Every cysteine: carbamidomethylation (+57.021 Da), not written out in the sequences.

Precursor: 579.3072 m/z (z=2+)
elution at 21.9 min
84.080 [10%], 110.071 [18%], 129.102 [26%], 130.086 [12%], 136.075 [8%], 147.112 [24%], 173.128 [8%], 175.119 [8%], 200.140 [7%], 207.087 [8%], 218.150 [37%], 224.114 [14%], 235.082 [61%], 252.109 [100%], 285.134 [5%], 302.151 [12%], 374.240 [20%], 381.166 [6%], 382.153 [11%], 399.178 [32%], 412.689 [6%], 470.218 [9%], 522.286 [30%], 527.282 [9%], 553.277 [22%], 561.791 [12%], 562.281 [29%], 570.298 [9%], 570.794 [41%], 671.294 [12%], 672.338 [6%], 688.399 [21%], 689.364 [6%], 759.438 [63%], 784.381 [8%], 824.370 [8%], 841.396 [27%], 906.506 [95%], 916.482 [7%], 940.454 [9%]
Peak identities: [(84.080, "immonium K-NH3"), (110.071, "immonium H"), (129.102, "y1-H2O"), (130.086, "y1-NH3"), (147.112, "y1"), (200.140, "y2-H2O"), (218.150, "y2"), (224.114, "a2"), (235.082, "b2-NH3"), (252.109, "b2"), (285.134, "HF internal"), (374.240, "y4"), (381.166, "b3-H2O"), (382.153, "b3-NH3"), (399.178, "b3"), (412.689, "b8-NH3²⁺"), (470.218, "b4"), (522.286, "y10²⁺"), (570.298, "prec-H2O²⁺"), (570.794, "prec-NH3²⁺"), (671.294, "b6"), (688.399, "y7"), (759.438, "y8"), (784.381, "b7"), (824.370, "b8-NH3"), (841.396, "b8"), (906.506, "y9"), (940.454, "b9")]
First choice: NHFASNIGVAK (high, 99%)
Modified residues: none | Elemental formula: C51H80N16O15 | Precursor error: +0.8 ppm | Matched intensity: 84% | Cleavages seen: 9 of 10 | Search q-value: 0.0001 | Neutral mass: 1156.600 Da | Order not shown by the fragments: S5-N6

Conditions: Organism(s): Lathyrus oleraceus. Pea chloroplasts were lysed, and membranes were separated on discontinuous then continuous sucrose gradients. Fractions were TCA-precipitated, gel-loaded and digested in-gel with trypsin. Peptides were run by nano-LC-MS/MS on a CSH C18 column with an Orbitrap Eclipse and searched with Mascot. The sample: material: chloroplast membrane fraction; extract: sucrose gradient membrane fraction, in-gel tryptic digest. The protease here was trypsin. MS instrument: Orbitrap Eclipse.